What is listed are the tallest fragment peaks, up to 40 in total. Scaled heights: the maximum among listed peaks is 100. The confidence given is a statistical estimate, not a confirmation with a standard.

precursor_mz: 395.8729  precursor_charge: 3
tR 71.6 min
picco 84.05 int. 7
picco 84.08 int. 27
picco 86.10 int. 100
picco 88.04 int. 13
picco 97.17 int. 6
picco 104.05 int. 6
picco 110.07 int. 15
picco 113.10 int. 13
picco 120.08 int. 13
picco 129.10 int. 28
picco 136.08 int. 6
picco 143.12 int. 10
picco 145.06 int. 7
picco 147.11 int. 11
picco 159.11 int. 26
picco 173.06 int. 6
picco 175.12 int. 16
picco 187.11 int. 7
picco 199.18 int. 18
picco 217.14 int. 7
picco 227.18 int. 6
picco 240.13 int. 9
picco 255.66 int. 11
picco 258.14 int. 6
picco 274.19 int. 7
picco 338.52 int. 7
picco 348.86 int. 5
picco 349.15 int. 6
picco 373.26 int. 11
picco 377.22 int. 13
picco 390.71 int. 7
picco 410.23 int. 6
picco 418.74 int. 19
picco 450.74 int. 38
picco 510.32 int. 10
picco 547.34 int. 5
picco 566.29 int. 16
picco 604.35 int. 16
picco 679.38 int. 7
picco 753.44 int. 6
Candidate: DGLM(+15.99)GSVHVVR
Conf.: 99%
Elemental formula: C49H84N16O16S | Monoisotopic mass: 1184.5972 Da | Precursor error: -0.3 ppm | Cleavages seen: 7 of 10 | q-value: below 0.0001 | Observed mass: 1184.597 Da | Residues the ladder does not order: D1-G2, G5-V7
What each peak is: 175.12: y1; 274.19: y2; 373.26: y3; 510.32: y4; 255.66: y4 2+; 753.44: y7; 377.22: y7 2+; 450.74: y8 2+; 338.52: y9 3+; 173.06: b2; 418.74: y8-CH4SO 2+; 88.04: a1; 145.06: a2; 258.14: a3; 159.11: int(SV-CO); 187.11: int(SV); 86.10: imm L/I; 104.05: imm M; 110.07: imm H

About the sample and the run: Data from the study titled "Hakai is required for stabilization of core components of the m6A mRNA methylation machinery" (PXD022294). Species of origin: Drosophila melanogaster. Conditions of this sample: strain: S2R+; material: cells; genotype: control knockdown (lacZ dsRNA). The sample was digested using trypsin. Acquisition: HCD on Q Exactive Plus.